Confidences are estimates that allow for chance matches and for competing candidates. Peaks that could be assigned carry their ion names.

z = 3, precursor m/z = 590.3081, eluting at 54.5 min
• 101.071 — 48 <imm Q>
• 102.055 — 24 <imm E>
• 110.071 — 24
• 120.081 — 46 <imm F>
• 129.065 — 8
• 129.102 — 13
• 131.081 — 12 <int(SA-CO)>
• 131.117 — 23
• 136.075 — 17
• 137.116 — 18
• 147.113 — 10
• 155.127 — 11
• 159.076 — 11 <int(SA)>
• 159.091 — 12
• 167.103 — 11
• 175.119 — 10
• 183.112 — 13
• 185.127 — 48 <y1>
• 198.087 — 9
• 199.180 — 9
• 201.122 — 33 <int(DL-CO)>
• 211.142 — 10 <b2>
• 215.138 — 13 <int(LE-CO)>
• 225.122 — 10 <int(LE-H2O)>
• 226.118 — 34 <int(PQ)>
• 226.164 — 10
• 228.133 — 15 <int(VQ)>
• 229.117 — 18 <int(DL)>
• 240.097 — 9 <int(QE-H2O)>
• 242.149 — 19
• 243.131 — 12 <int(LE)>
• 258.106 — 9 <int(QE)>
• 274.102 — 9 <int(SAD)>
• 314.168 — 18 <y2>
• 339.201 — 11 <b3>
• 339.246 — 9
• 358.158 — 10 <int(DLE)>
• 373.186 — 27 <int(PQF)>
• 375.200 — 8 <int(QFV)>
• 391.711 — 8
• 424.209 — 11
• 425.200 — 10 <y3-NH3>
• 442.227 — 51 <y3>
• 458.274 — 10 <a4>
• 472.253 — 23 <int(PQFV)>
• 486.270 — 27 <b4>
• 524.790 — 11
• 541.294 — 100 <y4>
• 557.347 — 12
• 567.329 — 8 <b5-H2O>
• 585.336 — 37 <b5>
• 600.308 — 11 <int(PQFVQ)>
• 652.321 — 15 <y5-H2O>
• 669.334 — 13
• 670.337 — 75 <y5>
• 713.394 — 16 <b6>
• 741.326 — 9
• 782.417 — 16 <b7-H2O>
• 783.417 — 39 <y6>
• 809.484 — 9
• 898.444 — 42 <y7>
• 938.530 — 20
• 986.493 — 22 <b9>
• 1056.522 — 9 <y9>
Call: LPQFVQSADLEVQER(+10.01)
Chance of being right: 0.99
Also possible: none
Mods: a heavy SILAC label on R15
Chemical formula: C71[13C]6H123N17[15N]4O26
Theoretical neutral mass: 1767.9031 Da
Protein: AP-3 complex subunit delta-1 (AP3D1, O14617)
Protein's organism: Homo sapiens
Residues whose order the peaks leave open: L1-P2, S7-A8

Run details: The biological source of the sample is Homo sapiens. The sample: strain: HEK293T; material: nuclear extract pull-down; extract: mononucleosome pull-down, in-gel digest; bait: H2AK119ub1 mononucleosome and unmodified H2A mononucleosome mixed. Enzyme: trypsin. The measurements used Q Exactive as the mass spectrometer and HCD for fragmentation.